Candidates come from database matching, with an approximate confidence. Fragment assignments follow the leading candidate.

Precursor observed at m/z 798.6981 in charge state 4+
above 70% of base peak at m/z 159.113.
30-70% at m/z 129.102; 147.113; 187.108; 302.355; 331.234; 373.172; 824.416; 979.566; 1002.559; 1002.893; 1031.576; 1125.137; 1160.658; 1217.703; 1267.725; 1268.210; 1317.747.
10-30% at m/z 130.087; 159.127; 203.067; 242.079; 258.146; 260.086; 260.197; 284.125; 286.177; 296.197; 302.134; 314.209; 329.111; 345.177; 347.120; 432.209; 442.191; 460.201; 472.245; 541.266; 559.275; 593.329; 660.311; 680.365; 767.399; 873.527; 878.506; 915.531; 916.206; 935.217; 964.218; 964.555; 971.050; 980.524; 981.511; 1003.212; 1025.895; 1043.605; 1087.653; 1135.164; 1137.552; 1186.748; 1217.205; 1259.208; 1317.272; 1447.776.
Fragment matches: [(129.102, "y(1)-H2O"), (130.087, "y(1)-NH3"), (147.113, "y(1)"), (159.113, "a(2)"), (187.108, "b(2)"), (203.067, "internal SD"), (242.079, "internal DSG-H2O"), (258.146, "internal SGI"), (260.086, "internal DSG"), (260.197, "y(2)"), (284.125, "b(3)-H2O"), (286.177, "internal TLA"), (302.134, "b(3)"), (314.209, "y(3)-NH3"), (331.234, "y(3)"), (347.120, "internal SDSG"), (373.172, "internal DSGI"), (541.266, "b(6)-H2O"), (559.275, "b(6)"), (593.329, "y(5)"), (680.365, "y(6)"), (767.399, "y(7)"), (824.416, "y(8)"), (878.506, "y(25) 3+"), (915.531, "y(18) 2+"), (916.206, "y(26) 3+"), (935.217, "y(27) 3+"), (964.218, "y(28) 3+"), (964.555, "y(28) 3+ M+1"), (971.050, "y(19)-NH3 2+"), (979.566, "y(19) 2+"), (1002.559, "y(29) 3+"), (1002.893, "y(29) 3+ M+1"), (1031.576, "y(30) 3+"), (1043.605, "y(20) 2+"), (1125.137, "y(21) 2+"), (1135.164, "b(22) 2+"), (1160.658, "y(22) 2+"), (1217.205, "y(23) 2+"), (1217.703, "y(23) 2+ M+1"), (1259.208, "y(24)-NH3 2+"), (1267.725, "y(24) 2+"), (1317.272, "y(25) 2+"), (1447.776, "y(15)")]
Best candidate: VSDSGIVTLAYKQLLRPGVTLGVGSSFDALK
Conf.: 99%
Runners-up: n/a
Molecular formula: C144H239N37O44
Theoretical neutral mass: 3190.7602 Da
Error: +1.0 ppm
Matched intensity: 75%
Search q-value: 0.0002
Source protein: Non-selective voltage-gated ion channel 1 (POR1, P04840)
Position in protein: 237-267
Neutral mass: 3190.763 Da
Order not shown by the fragments: L14-R16, P17-G22, F27-D28

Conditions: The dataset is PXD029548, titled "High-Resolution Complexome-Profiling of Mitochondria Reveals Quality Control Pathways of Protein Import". The sample comes from Saccharomyces cerevisiae. The sample: material: isolated mitochondria; extract: digitonin-solubilised protein complexes, blue native gel slice; fraction: gel slice 113. Protein cleavage by trypsin. MS used: Orbitrap Exploris 480.